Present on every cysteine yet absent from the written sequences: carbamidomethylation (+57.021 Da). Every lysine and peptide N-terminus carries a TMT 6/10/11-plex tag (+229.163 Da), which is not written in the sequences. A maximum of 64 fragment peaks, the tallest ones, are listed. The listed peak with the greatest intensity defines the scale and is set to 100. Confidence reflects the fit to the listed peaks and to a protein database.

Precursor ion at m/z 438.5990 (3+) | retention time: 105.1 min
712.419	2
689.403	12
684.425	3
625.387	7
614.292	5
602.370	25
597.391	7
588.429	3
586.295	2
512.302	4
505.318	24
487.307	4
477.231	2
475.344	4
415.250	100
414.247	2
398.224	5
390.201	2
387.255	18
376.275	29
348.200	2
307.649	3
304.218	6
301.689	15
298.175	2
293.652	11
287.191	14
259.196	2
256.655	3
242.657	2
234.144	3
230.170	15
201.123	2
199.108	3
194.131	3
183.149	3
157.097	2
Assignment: GQPLSPEK [0.99]
Modifications: only the fixed ones
Formula: C53[13C]8H102N12[15N]2O17
Precursor error: -0.4 ppm
Backbone bonds with an ion: 7 of 7
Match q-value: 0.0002
Protein match: Immunoglobulin heavy constant mu (IGHM, P01871)
Location: 369-376
Taxon: Homo sapiens
Ions assigned:
201.123  int. LS
230.170  cleaved tag
259.196  a(1)
287.191  b(1)
298.175  int. PLS
301.689  y(3)^2+
376.275  y(1)
387.255  a(2)
398.224  b(2)-NH3
415.250  b(2)
487.307  y(2)-H2O
505.318  y(2)
512.302  b(3)
597.391  a(4)
602.370  y(3)
625.387  b(4)
684.425  a(5)
689.403  y(4)
712.419  b(5)

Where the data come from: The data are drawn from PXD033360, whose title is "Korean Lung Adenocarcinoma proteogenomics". Sample: Homo sapiens. The protease here was trypsin. MS/MS on Q Exactive, fragmentation by HCD.